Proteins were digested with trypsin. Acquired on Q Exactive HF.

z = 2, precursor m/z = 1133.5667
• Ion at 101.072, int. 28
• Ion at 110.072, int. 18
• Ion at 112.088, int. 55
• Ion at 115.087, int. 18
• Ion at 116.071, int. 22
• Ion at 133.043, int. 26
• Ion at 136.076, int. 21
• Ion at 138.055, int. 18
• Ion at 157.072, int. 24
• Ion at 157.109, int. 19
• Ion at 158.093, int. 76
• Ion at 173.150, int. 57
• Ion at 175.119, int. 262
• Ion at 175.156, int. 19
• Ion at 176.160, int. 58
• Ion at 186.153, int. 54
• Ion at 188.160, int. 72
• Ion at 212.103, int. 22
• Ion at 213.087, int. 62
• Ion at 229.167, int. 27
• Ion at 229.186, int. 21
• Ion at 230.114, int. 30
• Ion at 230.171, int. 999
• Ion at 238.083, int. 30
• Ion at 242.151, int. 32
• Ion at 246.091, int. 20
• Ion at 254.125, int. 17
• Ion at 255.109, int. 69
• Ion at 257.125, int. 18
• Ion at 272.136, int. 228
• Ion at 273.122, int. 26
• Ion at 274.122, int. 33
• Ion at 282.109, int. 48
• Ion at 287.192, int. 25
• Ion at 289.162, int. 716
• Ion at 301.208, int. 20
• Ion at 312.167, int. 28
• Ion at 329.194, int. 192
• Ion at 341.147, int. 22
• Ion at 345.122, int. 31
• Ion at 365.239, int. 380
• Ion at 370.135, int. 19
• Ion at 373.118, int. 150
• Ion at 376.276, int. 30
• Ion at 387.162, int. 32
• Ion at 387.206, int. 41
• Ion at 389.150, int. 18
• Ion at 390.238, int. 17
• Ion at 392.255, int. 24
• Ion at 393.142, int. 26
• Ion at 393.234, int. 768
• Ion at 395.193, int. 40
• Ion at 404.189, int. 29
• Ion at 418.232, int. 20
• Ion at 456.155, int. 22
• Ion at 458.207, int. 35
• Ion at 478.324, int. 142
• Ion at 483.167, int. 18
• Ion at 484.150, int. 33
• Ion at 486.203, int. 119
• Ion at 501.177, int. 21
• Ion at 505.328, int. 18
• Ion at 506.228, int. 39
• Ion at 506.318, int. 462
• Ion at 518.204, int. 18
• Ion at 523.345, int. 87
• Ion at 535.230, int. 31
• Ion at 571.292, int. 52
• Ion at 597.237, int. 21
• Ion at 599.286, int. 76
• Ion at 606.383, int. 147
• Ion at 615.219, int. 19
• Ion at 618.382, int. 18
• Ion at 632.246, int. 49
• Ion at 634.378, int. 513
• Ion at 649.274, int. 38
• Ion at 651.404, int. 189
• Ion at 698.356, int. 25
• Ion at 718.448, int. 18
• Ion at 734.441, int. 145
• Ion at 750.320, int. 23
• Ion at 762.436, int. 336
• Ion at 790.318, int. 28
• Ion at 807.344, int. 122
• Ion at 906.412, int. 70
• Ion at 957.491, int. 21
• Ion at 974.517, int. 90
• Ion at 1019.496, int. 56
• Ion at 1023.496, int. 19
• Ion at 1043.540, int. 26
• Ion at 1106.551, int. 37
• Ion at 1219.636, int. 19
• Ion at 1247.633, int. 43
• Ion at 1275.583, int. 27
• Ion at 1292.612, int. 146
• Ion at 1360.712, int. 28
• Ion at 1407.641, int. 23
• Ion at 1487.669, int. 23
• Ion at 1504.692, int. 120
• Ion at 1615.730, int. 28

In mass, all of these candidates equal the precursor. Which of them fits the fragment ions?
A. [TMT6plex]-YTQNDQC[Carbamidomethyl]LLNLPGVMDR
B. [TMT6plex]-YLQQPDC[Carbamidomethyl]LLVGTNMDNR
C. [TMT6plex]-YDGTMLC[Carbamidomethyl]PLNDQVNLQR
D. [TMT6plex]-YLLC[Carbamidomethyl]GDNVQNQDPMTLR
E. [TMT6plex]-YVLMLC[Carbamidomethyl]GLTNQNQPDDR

Answer: B
Count of matched b and y ions: 2 for A, 19 for B, 2 for C, 4 for D and 2 for E.

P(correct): 99%
Interpreted peaks:
* 101.072 = Q immonium
* 112.088 = R-NH3 immonium
* 133.043 = C(cam) immonium
* 136.076 = Y immonium
* 157.109 = y1-H2O
* 158.093 = y1-NH3
* 175.119 = y1
* 213.087 = internal-PD
* 230.171 = whole tag
* 242.151 = internal-LQ
* 246.091 = internal-NM
* 255.109 = internal-GTN-H2O
* 257.125 = internal-QQ
* 272.136 = y2-NH3
* 273.122 = internal-GTN
* 274.122 = internal-C[Carbamidomethyl]L
* 289.162 = y2
* 341.147 = internal-QPD
* 365.239 = a1
* 373.118 = internal-PDC[Carbamidomethyl]
* 387.162 = y3-NH3
* 387.206 = internal-C[Carbamidomethyl]LL
* 389.150 = internal-DC[Carbamidomethyl]L
* 393.234 = b1
* 404.189 = y3
* 478.324 = a2
* 486.203 = internal-PDC[Carbamidomethyl]L
* 501.177 = internal-QPDC[Carbamidomethyl]
* 506.318 = b2
* 518.204 = y4-NH3
* 535.230 = y4
* 599.286 = internal-PDC[Carbamidomethyl]LL
* 606.383 = a3
* 632.246 = y5-NH3
* 634.378 = b3
* 649.274 = y5
* 698.356 = internal-PDC[Carbamidomethyl]LLV
* 734.441 = a4
* 750.320 = y6
* 762.436 = b4
* 790.318 = y7-NH3
* 807.344 = y7
* 906.412 = y8
* 957.491 = b6-NH3
* 974.517 = b6
* 1019.496 = y9
* 1219.636 = a8
* 1247.633 = b8
* 1275.583 = y11-NH3
* 1292.612 = y11
* 1360.712 = b9
* 1407.641 = y12
* 1487.669 = y13-NH3
* 1504.692 = y13
* 1615.730 = y14-NH3